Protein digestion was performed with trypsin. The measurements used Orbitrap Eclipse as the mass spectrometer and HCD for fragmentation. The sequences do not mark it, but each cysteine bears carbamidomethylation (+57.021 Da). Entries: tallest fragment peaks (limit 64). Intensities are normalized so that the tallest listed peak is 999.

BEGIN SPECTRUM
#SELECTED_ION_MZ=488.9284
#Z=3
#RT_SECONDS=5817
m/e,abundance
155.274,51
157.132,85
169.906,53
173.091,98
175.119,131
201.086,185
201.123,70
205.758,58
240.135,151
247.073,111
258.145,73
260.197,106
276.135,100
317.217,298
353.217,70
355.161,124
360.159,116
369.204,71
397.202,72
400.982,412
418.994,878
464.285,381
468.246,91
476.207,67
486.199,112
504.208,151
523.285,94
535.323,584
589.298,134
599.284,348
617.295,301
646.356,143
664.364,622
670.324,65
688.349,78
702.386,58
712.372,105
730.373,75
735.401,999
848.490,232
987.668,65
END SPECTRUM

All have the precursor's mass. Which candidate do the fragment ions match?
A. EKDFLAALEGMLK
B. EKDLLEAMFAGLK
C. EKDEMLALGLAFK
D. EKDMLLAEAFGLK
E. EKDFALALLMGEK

Option D. A count of matched b and y ions gives 2 for A, 5 for B, 2 for C, 11 for D and 1 for E.

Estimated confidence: 0.99
Interpreted peaks: 735.40 (y7), 664.36 (y6), 535.32 (y5), 464.29 (y4), 599.28 (b5-H2O), 617.30 (b5), 317.22 (y3), 848.49 (y8), 201.09 (internal-AE), 240.14 (b2-H2O), 504.21 (b4), 646.36 (y6-H2O), 589.30 (a5), 355.16 (b3-H2O), 360.16 (internal-DML), 486.20 (b4-H2O), 247.07 (internal-DM), 260.20 (y2), 712.37 (b6-H2O), 276.14 (internal-AFG), 173.09 (internal-AE-CO), 730.37 (b6), 258.15 (b2), 702.39 (a6)